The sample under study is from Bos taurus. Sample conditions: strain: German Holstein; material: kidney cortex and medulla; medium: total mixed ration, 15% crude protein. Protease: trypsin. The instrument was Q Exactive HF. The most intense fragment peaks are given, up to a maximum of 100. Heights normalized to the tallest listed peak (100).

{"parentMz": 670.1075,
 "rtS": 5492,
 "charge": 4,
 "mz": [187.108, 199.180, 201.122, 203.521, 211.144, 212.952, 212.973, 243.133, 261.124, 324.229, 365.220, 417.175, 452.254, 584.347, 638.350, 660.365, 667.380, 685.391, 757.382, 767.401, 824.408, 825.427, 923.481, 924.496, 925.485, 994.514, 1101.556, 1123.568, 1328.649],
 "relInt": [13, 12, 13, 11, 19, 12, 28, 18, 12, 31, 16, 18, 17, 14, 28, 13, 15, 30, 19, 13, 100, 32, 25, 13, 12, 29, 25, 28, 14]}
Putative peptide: PLLPYTPGFDVAGIIEAVGESVSAFK, very strong, 99%
Formula: C126H193N27O37
Calculated monoisotopic mass: 2676.4051 Da
Error: -1.6 ppm
Bonds covered: 13 of 25
From protein: Zeta-crystallin (CRYZ, O97764)
Taxon: Bos taurus
Measured neutral mass: 2676.401 Da
Stretches of unproven order: P1-L2, P4-Y5, P7-D10, V11-I15, S21-V22, A24-K26
Peak identities: SV internal (187.108) | b_2 (211.144) | IE internal (243.133) | PY internal (261.124) | b_3 (324.229) | y_3 (365.220) | PGFD internal (417.175) | y_4 (452.254) | b_5 (584.347) | y_6 (638.350) | b_6-H2O (667.380) | b_6 (685.391) | y_7 (767.401) | y_8 (824.408) | y_9 (923.481) | y_10 (994.514) | b_10 (1101.556) | y_11 (1123.568)